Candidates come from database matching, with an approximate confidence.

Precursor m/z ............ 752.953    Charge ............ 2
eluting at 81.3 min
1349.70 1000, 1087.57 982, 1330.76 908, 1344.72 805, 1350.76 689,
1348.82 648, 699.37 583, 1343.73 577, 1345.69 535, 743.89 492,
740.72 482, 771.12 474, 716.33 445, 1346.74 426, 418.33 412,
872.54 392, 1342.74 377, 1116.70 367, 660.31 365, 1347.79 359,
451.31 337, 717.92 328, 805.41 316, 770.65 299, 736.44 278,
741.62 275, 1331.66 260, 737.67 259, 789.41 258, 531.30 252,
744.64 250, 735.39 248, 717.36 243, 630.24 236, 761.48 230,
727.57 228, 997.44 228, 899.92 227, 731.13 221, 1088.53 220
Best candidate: [TMTpro]-LSQGVTLIVDR, probability 99%
Chemical formula: C60[13C]7H118N16[15N]2O20
Intensity explained: 32%
Bond coverage: 5 of 10
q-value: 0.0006
Neutral mass: 1503.891 Da
Order not shown by the fragments: S2-Q3, G4-V5, T6-I8, V9-D10
Labelled peaks: 418.33 (b1) | 716.33 (y6) | 717.36 (y6 13C) | 743.89 (parent-H2O 2+) | 761.48 (a5) | 789.41 (b5) | 872.54 (y8) | 1087.57 (y10) | 1088.53 (y10 13C) | 1116.70 (b8) | 1330.76 (b10) | 1331.66 (b10 13C)

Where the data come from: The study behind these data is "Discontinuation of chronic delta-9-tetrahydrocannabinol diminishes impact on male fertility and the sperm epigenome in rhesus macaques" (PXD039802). Sample organism: Macaca mulatta. Experimental condition: run type: fraction series; material: seminal fluid; mixed conditions: pre-THC, moderate THC, heavy THC and post-discontinuation samples plus pooled reference. Protease for the digest: trypsin. Acquired on Orbitrap Fusion. Fragment m/z values are accurate only to about 0.5.